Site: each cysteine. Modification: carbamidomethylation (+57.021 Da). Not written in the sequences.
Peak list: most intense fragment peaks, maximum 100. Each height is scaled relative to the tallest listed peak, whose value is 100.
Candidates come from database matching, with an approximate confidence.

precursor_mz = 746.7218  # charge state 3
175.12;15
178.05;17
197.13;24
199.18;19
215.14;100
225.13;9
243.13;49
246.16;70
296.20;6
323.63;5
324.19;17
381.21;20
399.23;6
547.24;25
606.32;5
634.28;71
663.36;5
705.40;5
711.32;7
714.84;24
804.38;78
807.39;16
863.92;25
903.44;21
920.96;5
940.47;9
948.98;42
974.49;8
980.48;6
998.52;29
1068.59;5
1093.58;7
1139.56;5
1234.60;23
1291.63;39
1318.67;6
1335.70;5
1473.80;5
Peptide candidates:
1. ELVGLINAHGPYAVGISGEDAR: 0.99
Mods: none; Calculated monoisotopic mass: 2237.1440 Da; Mass error: -0.2 ppm; Intensity explained: 86%; Taxon: Amycolatopsis mediterranei; Precursor neutral mass: 2237.144 Da
Peak identities:
mz,ion
175.12,y1
215.14,a2
225.13,b2-18
243.13,b2
246.16,y2
324.19,b3-18
381.21,b4-18
399.23,b4
547.24,y5
634.28,y6
714.84,y14(2+)
804.38,y8
807.39,y16(2+)
863.92,y17(2+)
903.44,y9
940.47,y19-17(2+)
948.98,y19(2+)
974.49,y10
998.52,y20(2+)
1234.60,y12
1291.63,y13
1318.67,b13-17
1335.70,b13
1473.80,b15-18

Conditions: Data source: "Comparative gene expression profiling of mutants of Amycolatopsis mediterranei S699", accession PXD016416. Origin (species): Amycolatopsis mediterranei S699. Sample conditions: material: cells. Digest: trypsin. MS instrument: Q Exactive.